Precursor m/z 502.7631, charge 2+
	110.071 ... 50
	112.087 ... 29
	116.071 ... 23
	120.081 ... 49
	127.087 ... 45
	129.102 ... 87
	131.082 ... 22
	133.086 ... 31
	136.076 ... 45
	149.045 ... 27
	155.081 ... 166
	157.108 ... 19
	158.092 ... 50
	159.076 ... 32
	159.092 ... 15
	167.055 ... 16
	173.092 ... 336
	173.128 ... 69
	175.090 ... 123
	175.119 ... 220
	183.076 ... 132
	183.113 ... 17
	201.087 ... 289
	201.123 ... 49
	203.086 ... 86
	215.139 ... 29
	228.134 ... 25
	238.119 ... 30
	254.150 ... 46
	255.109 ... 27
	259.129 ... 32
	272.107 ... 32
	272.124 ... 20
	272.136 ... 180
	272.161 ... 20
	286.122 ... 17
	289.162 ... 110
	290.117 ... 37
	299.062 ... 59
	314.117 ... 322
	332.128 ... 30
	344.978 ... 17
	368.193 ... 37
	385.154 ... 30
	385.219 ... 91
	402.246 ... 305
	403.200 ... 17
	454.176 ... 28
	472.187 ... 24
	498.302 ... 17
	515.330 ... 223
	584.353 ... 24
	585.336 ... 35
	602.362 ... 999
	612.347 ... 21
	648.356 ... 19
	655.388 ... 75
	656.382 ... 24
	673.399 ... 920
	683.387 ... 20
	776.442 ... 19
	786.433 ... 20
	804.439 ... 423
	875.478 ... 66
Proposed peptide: EAMASIINR
Confidence in the match: 0.99
PTMs: none | Monoisotopic mass: 1003.5121 Da | Bonds covered: 8 of 8 | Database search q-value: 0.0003 | From protein: Dedicator of cytokinesis protein 7 (DOCK7, Q96N67) | Residues: 819-827 | Neutral mass: 1003.512 Da
Peak labels: 175.119 = y1 +R, 289.162 = y2 +N, 402.246 = y3 +I, 515.330 = y4 +I, 602.362 = y5 +S, 673.399 = y6 +A, 804.439 = y7 +M, 875.478 = y8 +A, 201.087 = b2 +EA, 332.128 = b3 +M, 157.108 = y1-H2O, 158.092 = y1-NH3, 272.136 = y2-NH3, 385.219 = y3-NH3, 498.302 = y4-NH3, 584.353 = y5-H2O, 585.336 = y5-NH3, 655.388 = y6-H2O, 786.433 = y7-H2O, 183.076 = b2-H2O, 314.117 = b3-H2O, 385.154 = b4-H2O, 472.187 = b5-H2O, 173.092 = a2, 131.082 = internal AS-CO, 159.076 = internal AS, 173.128 = internal SI-CO, 175.090 = internal AM-CO, 183.113 = internal SI-H2O, 201.123 = internal SI, 203.086 = internal AM, 228.134 = internal IN, 254.150 = internal ASI-H2O, 272.107 = internal MAS-H2O, 272.161 = internal ASI, 290.117 = internal MAS, 403.200 = internal MASI, 112.087 = R-NH3 immonium

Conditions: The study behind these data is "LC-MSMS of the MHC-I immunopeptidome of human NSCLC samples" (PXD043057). Sample organism: Homo sapiens. Conditions of this sample: material: lung tumor tissue; clinical group: non-small cell lung carcinoma; extract: MHC class I immunoprecipitation (W6/32), eluted peptides. These peptides were analyzed without prior protease digestion. Spectra from orbitrap.